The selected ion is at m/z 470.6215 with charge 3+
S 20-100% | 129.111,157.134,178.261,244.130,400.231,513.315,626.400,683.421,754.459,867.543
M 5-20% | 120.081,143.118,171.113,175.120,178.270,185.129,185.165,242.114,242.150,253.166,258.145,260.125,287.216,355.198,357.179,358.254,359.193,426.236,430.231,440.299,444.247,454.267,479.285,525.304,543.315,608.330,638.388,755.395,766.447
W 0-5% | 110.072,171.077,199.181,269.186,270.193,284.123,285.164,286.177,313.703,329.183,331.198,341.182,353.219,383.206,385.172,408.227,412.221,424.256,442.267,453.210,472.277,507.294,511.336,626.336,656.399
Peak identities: int(AV-CO) = 143.118 | a2 = 157.134 | int(AV) = 171.113 | b2 = 185.129 | int(TSA-H2O) = 242.114 | int(LAG) = 242.150 | y2 = 244.130 | int(SAV) = 258.145 | int(TSA) = 260.125 | int(IR) = 270.193 | b3 = 286.177 | y5(2+) = 313.703 | b4-H2O = 355.198 | int(TSAV) = 359.193 | y3-NH3 = 383.206 | y3 = 400.231 | b5-H2O = 426.236 | int(GLIR) = 440.299 | b5 = 444.247 | y4 = 513.315 | b6-H2O = 525.304 | b6 = 543.315 | y5 = 626.400 | b7-H2O = 638.388 | b7 = 656.399 | y6 = 683.421 | y7 = 754.459 | b9-H2O = 766.447 | y8 = 867.543
Interpretation: ALTSAVLAGLIRPQ (high)
Mods: none | Calculated monoisotopic mass: 1408.8402 Da | Precursor mass error: +1.8 ppm | Intensity explained: 70% | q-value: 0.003 | Specificity: one end was not made by the enzyme | Residues whose order the peaks leave open: A1-L2, S4-A5, P13-Q14

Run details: Taxon: Rhizobium etli CFN 42. Recorded for this sample: strain: CFN42; material: free-living cells; setting: free-living culture; time: 6 h growth; medium: minimal medium with ammonium chloride and succinate. Proteins were proteolysed with trypsin. Precursors were fragmented using HCD; instrument: LTQ.